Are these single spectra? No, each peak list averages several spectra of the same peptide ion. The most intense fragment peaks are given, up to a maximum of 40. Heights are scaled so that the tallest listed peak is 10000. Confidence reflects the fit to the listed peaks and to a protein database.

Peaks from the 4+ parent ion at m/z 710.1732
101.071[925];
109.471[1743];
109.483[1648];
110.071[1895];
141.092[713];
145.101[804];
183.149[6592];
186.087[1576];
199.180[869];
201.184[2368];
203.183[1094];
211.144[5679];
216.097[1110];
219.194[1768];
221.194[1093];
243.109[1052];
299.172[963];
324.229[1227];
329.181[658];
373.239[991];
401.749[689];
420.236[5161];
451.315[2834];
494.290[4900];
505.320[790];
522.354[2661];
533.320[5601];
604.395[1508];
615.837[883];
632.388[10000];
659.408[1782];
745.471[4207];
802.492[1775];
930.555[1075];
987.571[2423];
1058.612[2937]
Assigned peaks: 101.071 -> imm(Q); 110.071 -> imm(H); 183.149 -> internal IP-CO; 186.087 -> internal GQ; 211.144 -> internal IP; 216.097 -> internal SQ; 243.109 -> internal GQG; 299.172 -> internal LGQ; 324.229 -> internal LIP; 329.181 -> internal LSQ; 420.236 -> b1; 451.315 -> y1; 505.320 -> a2; 522.354 -> y2; 533.320 -> b2; 604.395 -> a3; 615.837 -> y8++; 632.388 -> b3; 659.408 -> y3; 745.471 -> b4; 802.492 -> b5; 930.555 -> b6; 987.571 -> b7; 1058.612 -> b8
Best match: (itraq8)-DLVLGQGALIPLLSQLNEHAK(itraq8)
P(correct): 99%
Modified residues: an iTRAQ 8-plex tag on the N-terminus and an iTRAQ 8-plex tag on K21
Molecular formula: C114[13C]14H217N33[15N]2O36
Matched intensity: 78%
Cleavages seen: 12 of 20
Source protein: Importin subunit alpha-2 (IMPA2, F4JL11)
Position in protein: 199-219
Organism: Arabidopsis thaliana

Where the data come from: The analysed material came from Arabidopsis thaliana. The fragments were produced by HCD.